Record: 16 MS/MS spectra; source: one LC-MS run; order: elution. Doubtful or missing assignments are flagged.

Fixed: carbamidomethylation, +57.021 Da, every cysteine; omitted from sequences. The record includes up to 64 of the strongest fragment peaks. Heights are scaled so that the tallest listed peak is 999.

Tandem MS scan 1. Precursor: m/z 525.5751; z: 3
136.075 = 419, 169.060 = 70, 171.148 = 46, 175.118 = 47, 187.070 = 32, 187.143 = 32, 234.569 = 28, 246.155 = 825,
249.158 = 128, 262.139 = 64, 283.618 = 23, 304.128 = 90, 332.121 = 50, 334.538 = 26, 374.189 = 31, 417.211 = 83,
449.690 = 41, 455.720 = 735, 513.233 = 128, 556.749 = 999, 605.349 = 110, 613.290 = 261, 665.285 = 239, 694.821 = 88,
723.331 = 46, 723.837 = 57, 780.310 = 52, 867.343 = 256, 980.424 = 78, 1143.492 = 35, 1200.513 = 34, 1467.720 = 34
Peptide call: EGYISDYRTEDAR (prob. 99%)
Formula: C66H99N19O26
Backbone bonds with an ion: 9 of 12
Organism: Mycolicibacterium smegmatis
Neutral mass: 1573.703 Da
Assigned peaks: 175.118 (y1), 246.155 (y2), 374.189 (y6^2), 455.720 (y7^2), 513.233 (y8^2), 556.749 (y9^2), 613.290 (y10^2), 694.821 (y11^2), 723.331 (y12^2), 187.070 (b2), 169.060 (b2-H2O), 332.121 (b3-H2O), 136.075 (Imm-Y), 723.837 (y12^2 iso1)

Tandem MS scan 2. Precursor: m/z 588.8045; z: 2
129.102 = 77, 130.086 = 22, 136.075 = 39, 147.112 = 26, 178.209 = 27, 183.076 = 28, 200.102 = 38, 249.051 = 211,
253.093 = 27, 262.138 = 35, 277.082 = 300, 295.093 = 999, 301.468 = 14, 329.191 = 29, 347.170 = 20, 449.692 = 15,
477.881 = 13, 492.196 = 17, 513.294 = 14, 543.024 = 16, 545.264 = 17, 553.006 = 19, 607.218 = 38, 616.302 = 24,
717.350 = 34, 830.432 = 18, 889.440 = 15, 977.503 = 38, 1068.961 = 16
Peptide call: AQFLTASEPGR (prob. 90%)
Formula: C51H81N15O17
Backbone bonds with an ion: 6 of 10
Neutral mass: 1175.594 Da
Assigned peaks: 329.191 (y3), 545.264 (y5), 616.302 (y6), 717.350 (y7), 830.432 (y8), 977.503 (y9), 200.102 (b2), 347.170 (b3), 183.076 (b2-NH3)

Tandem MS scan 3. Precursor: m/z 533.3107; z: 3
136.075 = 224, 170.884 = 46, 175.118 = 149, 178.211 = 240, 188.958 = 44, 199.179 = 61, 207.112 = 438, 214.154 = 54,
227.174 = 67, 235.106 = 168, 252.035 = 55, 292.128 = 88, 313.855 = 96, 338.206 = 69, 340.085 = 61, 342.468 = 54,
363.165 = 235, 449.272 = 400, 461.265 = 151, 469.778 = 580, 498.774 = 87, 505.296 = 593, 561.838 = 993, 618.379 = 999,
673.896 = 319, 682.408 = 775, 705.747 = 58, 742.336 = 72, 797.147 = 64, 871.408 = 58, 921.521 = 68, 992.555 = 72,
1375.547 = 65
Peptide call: AYQLLAPASRPAAIR (prob. 90%)
Formula: C72H120N22O19
Backbone bonds with an ion: 6 of 14
Organism: Mycolicibacterium smegmatis
Neutral mass: 1596.910 Da
Assigned peaks: 175.118 (y1), 469.778 (y9^2), 505.296 (y10^2), 561.838 (y11^2), 618.379 (y12^2), 682.408 (y13^2), 235.106 (b2), 363.165 (b3), 921.521 (y9-NH3), 461.265 (y9-NH3^2), 992.555 (y10-NH3), 673.896 (y13-NH3^2), 207.112 (a2), 199.179 (internal LL-CO), 227.174 (internal LL), 292.128 (internal YQ), 136.075 (Imm-Y)

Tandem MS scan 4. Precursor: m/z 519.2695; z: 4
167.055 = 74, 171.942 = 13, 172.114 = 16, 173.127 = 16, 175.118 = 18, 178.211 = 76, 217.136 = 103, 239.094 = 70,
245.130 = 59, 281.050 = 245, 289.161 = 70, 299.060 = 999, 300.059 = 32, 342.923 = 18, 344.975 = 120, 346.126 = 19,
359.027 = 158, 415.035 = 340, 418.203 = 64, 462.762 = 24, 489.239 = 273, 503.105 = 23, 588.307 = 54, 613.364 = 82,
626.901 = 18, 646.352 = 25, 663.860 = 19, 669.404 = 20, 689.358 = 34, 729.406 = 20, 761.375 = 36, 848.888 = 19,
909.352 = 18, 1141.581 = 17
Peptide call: MLISQRPTLSEETVAENR (prob. 90%)
Formula: C86H148N26O31S
Backbone bonds with an ion: 8 of 17
Organism: Mycolicibacterium smegmatis
Neutral mass: 2073.049 Da
Assigned peaks: 175.118 (y1), 289.161 (y2), 418.203 (y3), 489.239 (y4), 588.307 (y5), 689.358 (y6), 245.130 (b2), 729.406 (b6), 217.136 (a2), 346.126 (internal SEE)

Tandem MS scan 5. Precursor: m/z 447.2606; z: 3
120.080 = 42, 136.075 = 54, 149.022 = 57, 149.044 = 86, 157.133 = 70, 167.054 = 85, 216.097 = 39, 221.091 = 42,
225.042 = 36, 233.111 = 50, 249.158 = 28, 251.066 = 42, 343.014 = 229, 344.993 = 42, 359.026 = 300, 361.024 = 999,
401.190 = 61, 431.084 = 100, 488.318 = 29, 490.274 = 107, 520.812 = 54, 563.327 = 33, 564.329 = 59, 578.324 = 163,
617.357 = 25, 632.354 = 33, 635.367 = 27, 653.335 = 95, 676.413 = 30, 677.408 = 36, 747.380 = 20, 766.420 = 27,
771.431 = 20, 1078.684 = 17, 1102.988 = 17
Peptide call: AIDRLGPELSLR (prob. 90%)
Formula: C58H102N18O18
Backbone bonds with an ion: 5 of 11
Organism: Mycolicibacterium smegmatis
Neutral mass: 1338.760 Da
Assigned peaks: 488.318 (y4), 617.357 (y5), 771.431 (y7), 520.812 (y9^2), 578.324 (y10^2), 157.133 (a2)

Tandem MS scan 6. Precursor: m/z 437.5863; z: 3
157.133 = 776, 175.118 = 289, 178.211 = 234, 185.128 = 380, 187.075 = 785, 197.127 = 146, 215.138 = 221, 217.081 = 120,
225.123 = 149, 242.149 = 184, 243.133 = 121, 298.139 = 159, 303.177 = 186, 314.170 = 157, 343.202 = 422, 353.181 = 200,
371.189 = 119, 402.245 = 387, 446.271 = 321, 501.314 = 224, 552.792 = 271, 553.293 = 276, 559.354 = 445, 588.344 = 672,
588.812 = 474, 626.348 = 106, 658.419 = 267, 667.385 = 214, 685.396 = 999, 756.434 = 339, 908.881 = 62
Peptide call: ALELQAPSVVQR (prob. 99%)
Formula: C57H99N17O18
Backbone bonds with an ion: 9 of 11
Organism: Mycolicibacterium smegmatis
Neutral mass: 1309.737 Da
Assigned peaks: 175.118 (y1), 303.177 (y2), 402.245 (y3), 501.314 (y4), 588.344 (y5), 685.396 (y6), 343.202 (y6^2), 756.434 (y7), 185.128 (b2), 314.170 (b3), 626.348 (b6), 667.385 (y6-H2O), 157.133 (a2), 215.138 (internal LE-CO), 225.123 (internal LE-H2O), 242.149 (internal LQ), 243.133 (internal LE), 353.181 (internal ELQ-H2O), 371.189 (internal ELQ)

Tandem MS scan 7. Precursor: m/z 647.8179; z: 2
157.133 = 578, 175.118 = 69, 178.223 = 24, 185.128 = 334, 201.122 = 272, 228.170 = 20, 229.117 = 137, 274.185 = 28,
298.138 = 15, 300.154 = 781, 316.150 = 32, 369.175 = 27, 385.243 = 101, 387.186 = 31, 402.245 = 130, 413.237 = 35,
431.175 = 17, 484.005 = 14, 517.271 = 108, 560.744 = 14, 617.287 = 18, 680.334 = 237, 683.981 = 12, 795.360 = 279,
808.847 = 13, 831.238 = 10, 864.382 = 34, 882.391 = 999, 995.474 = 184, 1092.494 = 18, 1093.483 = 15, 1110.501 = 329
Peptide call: ALDISDYDQVR (prob. 99%)
Formula: C55H87N15O21
Backbone bonds with an ion: 9 of 10
Organism: Mycolicibacterium smegmatis
Neutral mass: 1293.621 Da
Assigned peaks: 175.118 (y1), 274.185 (y2), 402.245 (y3), 517.271 (y4), 680.334 (y5), 795.360 (y6), 882.391 (y7), 995.474 (y8), 1110.501 (y9), 185.128 (b2), 300.154 (b3), 413.237 (b4), 864.382 (y7-H2O), 1092.494 (y9-H2O), 1093.483 (y9-NH3), 157.133 (a2), 385.243 (a4), 201.122 (internal IS), 229.117 (internal LD), 298.138 (internal DIS-H2O), 316.150 (internal DIS), 431.175 (internal DISD)

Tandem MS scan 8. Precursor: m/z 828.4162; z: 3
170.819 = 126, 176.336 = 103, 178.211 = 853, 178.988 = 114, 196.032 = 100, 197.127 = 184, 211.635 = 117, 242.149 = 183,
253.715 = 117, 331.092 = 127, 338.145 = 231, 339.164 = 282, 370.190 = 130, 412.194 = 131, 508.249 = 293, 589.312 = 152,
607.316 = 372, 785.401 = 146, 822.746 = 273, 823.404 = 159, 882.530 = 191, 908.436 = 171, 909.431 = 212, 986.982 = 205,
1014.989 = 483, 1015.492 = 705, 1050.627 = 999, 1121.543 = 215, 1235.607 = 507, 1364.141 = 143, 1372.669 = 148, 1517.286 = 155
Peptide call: QLNVGGVGIGSEHPIAVQSMCTTK (prob. 60%) or something else (prob. 40%)
Neutral mass: 2482.227 Da
Assigned peaks: 1235.607 (y11), 1372.669 (y12), 908.436 (y17^2), 1014.989 (y20^2), 1121.543 (y22^2), 242.149 (b2), 339.164 (b3-NH3), 822.746 (precursor-NH3^3), 1015.492 (y20^2 iso1)

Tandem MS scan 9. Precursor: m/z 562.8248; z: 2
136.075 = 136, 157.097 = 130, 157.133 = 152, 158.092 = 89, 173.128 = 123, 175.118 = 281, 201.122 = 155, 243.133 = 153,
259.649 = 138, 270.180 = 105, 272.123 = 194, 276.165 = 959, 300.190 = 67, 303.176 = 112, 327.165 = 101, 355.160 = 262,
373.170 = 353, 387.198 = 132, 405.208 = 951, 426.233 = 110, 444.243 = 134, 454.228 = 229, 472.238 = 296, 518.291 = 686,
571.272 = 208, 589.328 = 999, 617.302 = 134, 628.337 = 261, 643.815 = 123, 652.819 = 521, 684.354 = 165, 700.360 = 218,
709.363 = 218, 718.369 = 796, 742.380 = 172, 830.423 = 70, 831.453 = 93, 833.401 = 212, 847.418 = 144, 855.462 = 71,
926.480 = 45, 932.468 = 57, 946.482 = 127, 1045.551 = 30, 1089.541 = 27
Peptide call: LGVINPLDQR (prob. 90%)
Formula: C49H85N15O15
Backbone bonds with an ion: 5 of 9
Organism: Mycolicibacterium smegmatis
Neutral mass: 1123.635 Da
Assigned peaks: 175.118 (y1), 303.176 (y2), 628.337 (y5), 742.380 (y6), 855.462 (y7), 270.180 (b3), 158.092 (y1-NH3)
Likely interfering peptide: VGDTVVYPHHGAALIEAIETR/4 at m/z 562.80, with 157.097 (b2), 272.123 (b3), 276.165 (y2), 373.170 (b4), 405.208 (y3), 472.238 (b5), 518.291 (y4), 589.328 (y5), 718.369 (y6), 831.453 (y7)

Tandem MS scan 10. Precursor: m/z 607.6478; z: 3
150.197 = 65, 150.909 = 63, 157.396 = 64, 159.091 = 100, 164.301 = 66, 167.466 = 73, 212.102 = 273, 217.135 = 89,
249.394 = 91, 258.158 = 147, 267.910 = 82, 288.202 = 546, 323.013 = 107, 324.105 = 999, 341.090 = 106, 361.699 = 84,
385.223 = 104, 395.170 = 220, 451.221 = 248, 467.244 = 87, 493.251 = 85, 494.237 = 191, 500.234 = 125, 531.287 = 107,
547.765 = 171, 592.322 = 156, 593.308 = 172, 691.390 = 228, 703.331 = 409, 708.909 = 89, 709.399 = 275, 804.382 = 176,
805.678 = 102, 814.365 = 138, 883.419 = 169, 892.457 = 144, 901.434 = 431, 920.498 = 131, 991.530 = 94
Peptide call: QPWVVVPNPTGDQDIR (prob. 90%)
Formula: C81H125N23O25
Backbone bonds with an ion: 6 of 15
Organism: Mycolicibacterium smegmatis
Neutral mass: 1819.922 Da
Assigned peaks: 288.202 (y2), 531.287 (y4), 703.331 (y6), 804.382 (y7), 901.434 (y8), 451.221 (y8^2), 709.399 (b6), 920.498 (b8), 883.419 (y8-H2O), 547.765 (y10-H2O^2), 395.170 (b3-NH3), 493.251 (b4-H2O), 494.237 (b4-NH3), 592.322 (b5-H2O), 593.308 (b5-NH3), 691.390 (b6-H2O), 212.102 (internal PN), 385.223 (internal WVV), 159.091 (Imm-W)

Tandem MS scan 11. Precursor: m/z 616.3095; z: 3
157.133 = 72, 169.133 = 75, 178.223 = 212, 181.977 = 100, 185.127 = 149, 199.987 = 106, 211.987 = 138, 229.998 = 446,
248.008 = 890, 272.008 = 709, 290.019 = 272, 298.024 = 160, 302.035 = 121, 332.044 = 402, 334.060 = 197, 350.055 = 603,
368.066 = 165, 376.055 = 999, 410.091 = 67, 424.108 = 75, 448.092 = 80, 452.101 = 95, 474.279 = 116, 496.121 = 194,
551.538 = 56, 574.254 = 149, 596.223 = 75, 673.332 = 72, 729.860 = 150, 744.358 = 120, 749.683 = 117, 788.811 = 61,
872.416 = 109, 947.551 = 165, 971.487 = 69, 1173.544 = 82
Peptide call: TSTVTALSDVQAVMMHR (prob. 90%)
Formula: C76H131N23O26S2
Backbone bonds with an ion: 7 of 16
Organism: Mycolicibacterium smegmatis
Neutral mass: 1845.907 Da
Assigned peaks: 574.254 (y4), 673.332 (y5), 744.358 (y6), 872.416 (y7), 971.487 (y8), 1173.544 (y10), 729.860 (y13^2)

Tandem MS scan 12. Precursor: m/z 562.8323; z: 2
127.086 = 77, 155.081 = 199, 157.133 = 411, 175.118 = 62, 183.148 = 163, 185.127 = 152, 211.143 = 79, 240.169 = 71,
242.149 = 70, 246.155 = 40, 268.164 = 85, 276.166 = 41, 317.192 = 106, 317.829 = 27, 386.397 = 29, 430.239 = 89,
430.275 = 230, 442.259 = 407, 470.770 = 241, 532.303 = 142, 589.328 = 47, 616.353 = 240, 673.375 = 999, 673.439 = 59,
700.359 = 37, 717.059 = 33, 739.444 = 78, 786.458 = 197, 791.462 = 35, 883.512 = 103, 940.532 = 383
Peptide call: ALGPIGWIAAR (prob. 99%)
Formula: C53H85N15O12
Backbone bonds with an ion: 9 of 10
Organism: Mycolicibacterium smegmatis
Neutral mass: 1123.650 Da
Assigned peaks: 175.118 (y1), 246.155 (y2), 317.192 (y3), 430.275 (y4), 616.353 (y5), 673.375 (y6), 786.458 (y7), 883.512 (y8), 442.259 (y8^2), 940.532 (y9), 470.770 (y9^2), 185.127 (b2), 242.149 (b3), 157.133 (a2), 127.086 (internal GP-CO), 155.081 (internal GP), 183.148 (internal PI-CO), 211.143 (internal PI), 268.164 (internal LGP)

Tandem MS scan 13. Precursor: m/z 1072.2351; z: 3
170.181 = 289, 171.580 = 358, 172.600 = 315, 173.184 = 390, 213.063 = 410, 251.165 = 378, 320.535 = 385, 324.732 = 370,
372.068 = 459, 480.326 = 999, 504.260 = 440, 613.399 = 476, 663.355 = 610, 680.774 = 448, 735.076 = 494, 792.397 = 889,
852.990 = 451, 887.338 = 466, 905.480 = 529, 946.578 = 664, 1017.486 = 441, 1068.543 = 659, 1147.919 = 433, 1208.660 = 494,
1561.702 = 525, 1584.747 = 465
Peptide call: RLPLPANAIGTGIDQIGGDSTVYIEGGQFVR (prob. 60%) or something else (prob. 40%)
Neutral mass: 3213.683 Da
Assigned peaks: 663.355 (y6), 792.397 (y7), 905.480 (y8), 1068.543 (y9), 1584.747 (y15), 480.326 (b4), 946.578 (b9)

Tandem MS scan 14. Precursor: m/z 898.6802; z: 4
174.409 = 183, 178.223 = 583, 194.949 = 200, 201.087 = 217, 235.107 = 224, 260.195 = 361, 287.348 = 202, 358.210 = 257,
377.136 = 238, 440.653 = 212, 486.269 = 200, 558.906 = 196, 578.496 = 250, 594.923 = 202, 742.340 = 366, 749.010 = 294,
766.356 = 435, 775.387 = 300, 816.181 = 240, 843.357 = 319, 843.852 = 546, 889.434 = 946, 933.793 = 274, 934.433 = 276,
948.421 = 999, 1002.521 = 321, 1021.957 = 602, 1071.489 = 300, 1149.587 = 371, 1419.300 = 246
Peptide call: ASVDECKDKDMTYAAPLFVTAEFINNNTGEIK (prob. 90%)
Formula: C156H243N39O54S2
Backbone bonds with an ion: 10 of 31
Organism: Mycolicibacterium smegmatis
Neutral mass: 3590.692 Da
Assigned peaks: 260.195 (y2), 775.387 (y7), 889.434 (y8), 1002.521 (y9), 1149.587 (y10), 843.357 (b15^2), 594.923 (b16^3), 948.421 (b17^2), 1021.957 (b18^2), 1071.489 (b19^2), 201.087 (internal AE), 235.107 (internal YA), 358.210 (internal PLF), 843.852 (b15^2 iso1)

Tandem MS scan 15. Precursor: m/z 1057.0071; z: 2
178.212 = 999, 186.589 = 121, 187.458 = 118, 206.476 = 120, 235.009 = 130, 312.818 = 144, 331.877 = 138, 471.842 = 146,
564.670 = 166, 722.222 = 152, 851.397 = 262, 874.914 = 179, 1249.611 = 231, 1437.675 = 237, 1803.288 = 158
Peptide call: DTFAGLAGMGDLIVTCTSQR (prob. 60%) or something else (prob. 40%)
Neutral mass: 2112.000 Da
Assigned peaks: 851.397 (y7), 1249.611 (y11), 1437.675 (y13)

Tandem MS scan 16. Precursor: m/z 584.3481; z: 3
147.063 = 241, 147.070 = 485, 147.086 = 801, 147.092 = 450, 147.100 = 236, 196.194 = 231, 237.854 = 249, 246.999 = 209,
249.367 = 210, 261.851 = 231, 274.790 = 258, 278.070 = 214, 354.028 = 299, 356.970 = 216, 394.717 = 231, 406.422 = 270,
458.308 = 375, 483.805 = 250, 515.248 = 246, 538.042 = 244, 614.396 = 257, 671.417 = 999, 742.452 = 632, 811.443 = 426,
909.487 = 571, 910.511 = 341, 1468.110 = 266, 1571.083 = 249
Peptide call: WVGLAGVAGVVAGGVLVAR (prob. 90%)
Formula: C81H135N23O20
Backbone bonds with an ion: 6 of 18
Organism: Mycolicibacterium smegmatis
Neutral mass: 1750.022 Da
Assigned peaks: 458.308 (y4), 614.396 (y6), 671.417 (y7), 742.452 (y8), 811.443 (b9), 910.511 (b10)

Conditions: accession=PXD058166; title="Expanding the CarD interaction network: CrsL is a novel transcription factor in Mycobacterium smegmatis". Source species: Mycolicibacterium smegmatis. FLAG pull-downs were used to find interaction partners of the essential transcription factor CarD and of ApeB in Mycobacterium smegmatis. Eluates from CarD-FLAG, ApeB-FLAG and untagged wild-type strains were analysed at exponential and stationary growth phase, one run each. Recorded for this sample: material: cells; genotype: CarD-FLAG; treatment: anhydrotetracycline induction; dose: 1 ng/mL anhydrotetracycline; time: stationary phase (24 h); medium: Middlebrook 7H9 with 0.2% glycerol and 0.05% Tween 80; extract: anti-FLAG immunoprecipitation eluate. The digestion used trypsin. Fragmentation was carried out by HCD, with Orbitrap Fusion Lumos as the instrument.